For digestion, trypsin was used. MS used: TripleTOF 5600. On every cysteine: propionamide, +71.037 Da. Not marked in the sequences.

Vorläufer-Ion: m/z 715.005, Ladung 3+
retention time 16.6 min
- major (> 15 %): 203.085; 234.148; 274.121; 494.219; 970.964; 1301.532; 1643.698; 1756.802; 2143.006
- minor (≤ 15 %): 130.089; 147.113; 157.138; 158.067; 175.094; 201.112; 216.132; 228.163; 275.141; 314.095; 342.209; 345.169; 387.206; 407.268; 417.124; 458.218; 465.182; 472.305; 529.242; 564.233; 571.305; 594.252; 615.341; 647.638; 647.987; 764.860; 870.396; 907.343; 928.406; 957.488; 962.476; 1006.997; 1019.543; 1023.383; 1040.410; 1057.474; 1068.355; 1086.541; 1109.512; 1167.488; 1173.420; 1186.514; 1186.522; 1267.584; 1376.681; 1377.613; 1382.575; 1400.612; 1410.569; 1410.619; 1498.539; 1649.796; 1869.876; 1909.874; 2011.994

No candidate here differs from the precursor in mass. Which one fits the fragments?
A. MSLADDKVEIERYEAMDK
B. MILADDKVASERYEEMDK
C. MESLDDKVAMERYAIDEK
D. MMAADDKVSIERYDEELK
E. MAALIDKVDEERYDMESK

It is E, MAALIDKVDEERYDMESK. b and y ions matched: 2 for A, 3 for B, 2 for C, 2 for D and 21 for E.

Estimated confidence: confident
Labelled peaks: 147.113 -> y1 | 234.148 -> y2 | 494.219 -> y4 | 928.406 -> y7 | 1057.474 -> y8 | 529.242 -> y8 2+ | 1186.514 -> y9 | 1301.532 -> y10 | 1400.612 -> y11 | 764.860 -> y12 2+ | 1643.698 -> y13 | 1756.802 -> y14 | 1869.876 -> y15 | 970.964 -> y16 2+ | 2011.994 -> y17 | 203.085 -> b2 | 274.121 -> b3 | 387.206 -> b4 | 1086.541 -> b10 | 1649.796 -> b14 | 1909.874 -> b16 | 216.132 -> y2-H2O | 1382.575 -> y11-H2O | 870.396 -> y14-NH3 2+ | 2143.006 -> precursor